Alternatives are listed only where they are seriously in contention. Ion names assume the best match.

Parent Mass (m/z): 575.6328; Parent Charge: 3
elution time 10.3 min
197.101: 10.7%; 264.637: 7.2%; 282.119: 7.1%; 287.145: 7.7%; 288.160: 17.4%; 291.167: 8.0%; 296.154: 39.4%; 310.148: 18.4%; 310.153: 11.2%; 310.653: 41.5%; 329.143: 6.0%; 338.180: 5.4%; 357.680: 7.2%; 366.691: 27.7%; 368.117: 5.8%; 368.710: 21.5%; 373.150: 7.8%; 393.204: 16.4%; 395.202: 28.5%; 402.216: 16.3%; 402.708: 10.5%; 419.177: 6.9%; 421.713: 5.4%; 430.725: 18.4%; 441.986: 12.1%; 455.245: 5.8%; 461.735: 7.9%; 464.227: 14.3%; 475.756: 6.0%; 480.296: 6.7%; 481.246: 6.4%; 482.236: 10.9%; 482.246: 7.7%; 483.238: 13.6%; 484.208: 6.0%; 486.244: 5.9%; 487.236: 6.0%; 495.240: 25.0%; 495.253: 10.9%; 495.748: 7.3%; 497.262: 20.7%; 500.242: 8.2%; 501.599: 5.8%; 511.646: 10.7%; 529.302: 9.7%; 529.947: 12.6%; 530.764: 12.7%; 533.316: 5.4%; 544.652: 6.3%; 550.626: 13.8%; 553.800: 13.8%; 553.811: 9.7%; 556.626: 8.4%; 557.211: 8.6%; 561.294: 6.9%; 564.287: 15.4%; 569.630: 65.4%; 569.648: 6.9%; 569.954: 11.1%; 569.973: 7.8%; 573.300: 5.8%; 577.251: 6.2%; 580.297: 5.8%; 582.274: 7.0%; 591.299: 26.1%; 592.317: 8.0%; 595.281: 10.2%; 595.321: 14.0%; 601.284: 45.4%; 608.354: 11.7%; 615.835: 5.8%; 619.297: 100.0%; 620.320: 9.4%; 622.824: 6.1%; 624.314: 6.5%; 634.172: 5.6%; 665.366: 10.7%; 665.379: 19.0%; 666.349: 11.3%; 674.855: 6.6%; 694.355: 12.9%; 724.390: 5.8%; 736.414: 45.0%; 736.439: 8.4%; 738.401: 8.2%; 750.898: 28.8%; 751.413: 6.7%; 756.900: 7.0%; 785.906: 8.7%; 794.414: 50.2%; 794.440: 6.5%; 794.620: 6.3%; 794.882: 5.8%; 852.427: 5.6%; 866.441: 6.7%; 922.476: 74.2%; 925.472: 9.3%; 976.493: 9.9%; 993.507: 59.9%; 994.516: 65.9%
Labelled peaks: 608.354 = y5+, 665.379 = y6+, 736.414 = y7+, 368.710 = y7++, 922.476 = y9+, 461.735 = y9++, 993.507 = y10+, 497.262 = y10++, 553.800 = y11++, 694.355 = y14++, 750.898 = y15++, 794.414 = y16++, 529.947 = y16+++, 338.180 = b3+, 395.202 = b4+, 482.236 = b5+, 619.297 = b6+, 310.153 = b6++, 366.691 = b7++, 402.216 = b8++, 430.725 = b9++, 495.240 = b10++, 530.764 = b11++, 976.493 = y10-NH3+, 785.906 = y16-NH3++, 464.227 = b5-H2O+, 601.284 = b6-H2O+, 393.204 = b8-H2O++, 421.713 = b9-H2O++, 486.244 = b10-H2O++, 197.101 = a2+, 591.299 = a6+, 569.630 = p-H2O+++, 569.954 = p-NH3+++, 282.119 = int GSH, 533.316 = int KRTF, 994.516 = y10+ 13C
Peptide call: HSLGSHIAGEAGKRTFG, almost certain
PTMs: none
Calculated mass: 1723.8754 Da
Share of listed intensity explained: 61%
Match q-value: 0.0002
Organism: Mus musculus
Neutral mass: 1723.877 Da

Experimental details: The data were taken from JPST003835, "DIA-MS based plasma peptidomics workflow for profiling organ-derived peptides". Derived from Mus musculus. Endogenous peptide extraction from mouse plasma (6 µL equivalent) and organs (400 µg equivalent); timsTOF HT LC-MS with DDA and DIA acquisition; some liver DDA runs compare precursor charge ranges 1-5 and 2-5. The sample: material: pancreas; extract: endogenous peptide extract. The experiment did not involve protease digestion of the sample. Instrument used: timsTOF HT.